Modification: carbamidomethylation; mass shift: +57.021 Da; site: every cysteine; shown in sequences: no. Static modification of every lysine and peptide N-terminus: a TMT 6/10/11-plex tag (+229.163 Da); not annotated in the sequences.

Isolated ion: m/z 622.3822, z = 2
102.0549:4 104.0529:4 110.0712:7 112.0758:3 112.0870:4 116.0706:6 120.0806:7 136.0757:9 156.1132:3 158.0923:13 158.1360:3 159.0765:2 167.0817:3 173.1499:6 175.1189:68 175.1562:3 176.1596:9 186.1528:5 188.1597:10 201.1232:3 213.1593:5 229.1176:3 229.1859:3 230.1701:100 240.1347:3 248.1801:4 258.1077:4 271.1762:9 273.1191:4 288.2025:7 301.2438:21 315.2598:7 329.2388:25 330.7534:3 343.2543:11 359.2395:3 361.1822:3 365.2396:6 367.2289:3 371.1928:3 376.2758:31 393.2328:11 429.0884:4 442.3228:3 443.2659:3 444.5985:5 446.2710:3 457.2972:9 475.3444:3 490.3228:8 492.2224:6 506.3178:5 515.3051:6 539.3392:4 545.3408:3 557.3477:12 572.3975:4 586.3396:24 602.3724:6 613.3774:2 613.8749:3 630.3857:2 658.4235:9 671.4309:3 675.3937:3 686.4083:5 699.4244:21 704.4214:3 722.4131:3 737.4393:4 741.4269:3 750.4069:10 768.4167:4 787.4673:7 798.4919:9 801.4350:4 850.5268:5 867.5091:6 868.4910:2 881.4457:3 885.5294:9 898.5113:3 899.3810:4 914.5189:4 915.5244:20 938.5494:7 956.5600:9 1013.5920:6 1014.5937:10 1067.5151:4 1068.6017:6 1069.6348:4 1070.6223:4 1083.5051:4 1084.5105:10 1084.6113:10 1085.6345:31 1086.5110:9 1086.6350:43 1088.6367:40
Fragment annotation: {"y(1)+": 175.1189, "y(2)+": 288.2025, "y(3)+": 359.2395, "y(4)+": 446.2710, "y(5)+": 545.3408, "y(6)+": 658.4235, "y(7)+": 787.4673, "y(8)+": 915.5244, "b(1)+": 329.2388, "b(2)+": 457.2972, "b(3)+": 586.3396, "b(4)+": 699.4244, "b(5)+": 798.4919, "b(6)+": 885.5294, "b(7)+": 956.5600, "y(1)-NH3+": 158.0923, "y(2)-NH3+": 271.1762, "b(6)-H2O+": 867.5091, "b(6)-NH3+": 868.4910, "b(7)-H2O+": 938.5494, "a(1)+": 301.2438, "a(4)+": 671.4309, "precursor-H2O++": 613.3774, "precursor-NH3++": 613.8749, "int. QEI": 371.1928, "imm E": 102.0549, "imm R-NH3": 112.0870, "tag ion": 230.1701}
Matches:
#1 VQEIVSALR [confident, 99%]
Formula: C52[13C]4H99N14[15N]O16 | Error: -0.0 ppm | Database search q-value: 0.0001 | Precursor neutral mass: 1242.750 Da | Stretches of unproven order: none

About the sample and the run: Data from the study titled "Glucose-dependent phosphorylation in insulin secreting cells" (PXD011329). The sample was obtained from Rattus norvegicus. RIPA lysis, TCEP reduction, iodoacetamide alkylation, methanol/chloroform precipitation, trypsin/LysC digestion, TMT10plex labelling and pooling, TiO2 phosphopeptide enrichment; nano RP-LC MS/MS on an LTQ Orbitrap Elite with C18 PepMap columns. Conditions of this sample: strain: INS-1E; material: cell lysate; medium: Krebs-Ringer bicarbonate HEPES buffer; multiplexed conditions: high glucose 16.7 mM and low glucose 2.5 mM at 5, 30 and 60 min. Peptides were generated by digestion with trypsin. These spectra were measured on LTQ Orbitrap Elite.